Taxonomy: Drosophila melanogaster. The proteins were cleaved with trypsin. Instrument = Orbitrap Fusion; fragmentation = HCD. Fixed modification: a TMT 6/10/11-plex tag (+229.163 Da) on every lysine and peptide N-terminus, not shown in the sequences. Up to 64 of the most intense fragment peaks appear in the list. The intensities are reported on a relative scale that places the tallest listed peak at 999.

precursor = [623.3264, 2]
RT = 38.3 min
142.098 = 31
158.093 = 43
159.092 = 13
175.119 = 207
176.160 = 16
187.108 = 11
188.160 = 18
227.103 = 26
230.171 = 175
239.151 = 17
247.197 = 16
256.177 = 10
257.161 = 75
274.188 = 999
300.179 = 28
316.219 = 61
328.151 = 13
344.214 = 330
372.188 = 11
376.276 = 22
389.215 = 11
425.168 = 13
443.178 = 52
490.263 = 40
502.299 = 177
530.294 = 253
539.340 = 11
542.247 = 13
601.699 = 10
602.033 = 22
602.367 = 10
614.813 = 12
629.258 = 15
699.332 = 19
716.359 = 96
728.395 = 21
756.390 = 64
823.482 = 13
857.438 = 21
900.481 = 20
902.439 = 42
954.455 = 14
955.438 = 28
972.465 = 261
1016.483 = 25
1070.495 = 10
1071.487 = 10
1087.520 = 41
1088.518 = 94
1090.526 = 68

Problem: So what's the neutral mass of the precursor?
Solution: It comes to 1244.638 Da, via (m/z − 1.00728) × 2.

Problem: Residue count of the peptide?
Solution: 8 residues long.

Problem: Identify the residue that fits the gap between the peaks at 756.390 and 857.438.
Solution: The gap amounts to 101.048; the matching residue is threonine (T) at residue mass 101.048.

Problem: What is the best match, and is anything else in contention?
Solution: NWPETDVR - 0.99

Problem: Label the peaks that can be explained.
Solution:
y1 175.119
y2 274.188
y3 389.215
y4 490.263
y6 716.359
y7 902.439
b1 344.214
b2 530.294
b4 756.390
b5 857.438
b6 972.465
y1-NH3 158.093
y2-H2O 256.177
y2-NH3 257.161
y3-NH3 372.188
y6-NH3 699.332
b6-H2O 954.455
b6-NH3 955.438
a1 316.219
a2 502.299
a4 728.395
parent-NH3++ 614.813
int. PE 227.103
int. PET 328.151
int. PETD 443.178
int. PETDV 542.247
imm. W 159.092
tag ion 230.171

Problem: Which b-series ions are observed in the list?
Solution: b1, b2, b4, b5 and b6.

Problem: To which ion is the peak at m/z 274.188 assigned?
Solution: m/z 274.188 is due to y2, that is, the last 2 residues (VR), charge 1+.

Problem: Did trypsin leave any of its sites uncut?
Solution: Missed sites: 0.